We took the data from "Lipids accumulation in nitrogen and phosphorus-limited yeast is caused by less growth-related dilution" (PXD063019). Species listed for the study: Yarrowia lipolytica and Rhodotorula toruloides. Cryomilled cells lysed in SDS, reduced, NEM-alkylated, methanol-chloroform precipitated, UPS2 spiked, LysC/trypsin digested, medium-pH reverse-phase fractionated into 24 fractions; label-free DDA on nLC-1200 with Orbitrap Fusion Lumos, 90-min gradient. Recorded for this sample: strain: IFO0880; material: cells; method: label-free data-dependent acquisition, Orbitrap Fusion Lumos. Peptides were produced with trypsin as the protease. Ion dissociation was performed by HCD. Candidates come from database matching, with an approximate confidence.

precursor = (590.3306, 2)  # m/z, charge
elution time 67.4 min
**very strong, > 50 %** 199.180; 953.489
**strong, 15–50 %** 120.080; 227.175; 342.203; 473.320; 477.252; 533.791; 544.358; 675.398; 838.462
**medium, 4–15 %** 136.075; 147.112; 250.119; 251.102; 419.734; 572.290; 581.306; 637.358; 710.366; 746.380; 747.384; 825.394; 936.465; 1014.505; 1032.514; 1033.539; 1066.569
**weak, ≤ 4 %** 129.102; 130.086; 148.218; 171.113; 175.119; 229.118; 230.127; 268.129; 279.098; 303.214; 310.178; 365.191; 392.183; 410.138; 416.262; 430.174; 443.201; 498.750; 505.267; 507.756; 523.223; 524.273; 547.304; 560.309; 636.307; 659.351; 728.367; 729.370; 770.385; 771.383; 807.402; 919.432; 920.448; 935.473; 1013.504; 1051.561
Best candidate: LLDYMAGLRK
ID confidence: very strong, 99%
Competing matches: none
PTMs: none; Molecular formula: C53H90N14O14S; Precursor error: -1.3 ppm; Share of listed intensity explained: 74%; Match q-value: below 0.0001; Observed mass: 1178.647 Da; Peptide ends: one end was not made by the enzyme; Order not shown by the fragments: G7-L8
Ions assigned: 129.10 is y1-H2O, 130.09 is y1-NH3, 136.08 is imm Y, 147.11 is y1, 171.11 is internal-GL, 199.18 is a2, 227.18 is b2, 229.12 is internal-LD, 251.10 is internal-DY-CO, 279.10 is internal-DY, 303.21 is y2, 342.20 is b3, 392.18 is internal-LDY, 410.14 is internal-DYM, 419.73 is y7^2, 473.32 is y4, 477.25 is y8^2, 505.27 is b4, 523.22 is internal-LDYM, 533.79 is y9^2, 544.36 is y5, 636.31 is b5, 675.40 is y6, 838.46 is y7, 935.47 is y8-H2O, 936.47 is y8-NH3, 953.49 is y8, 1066.57 is y9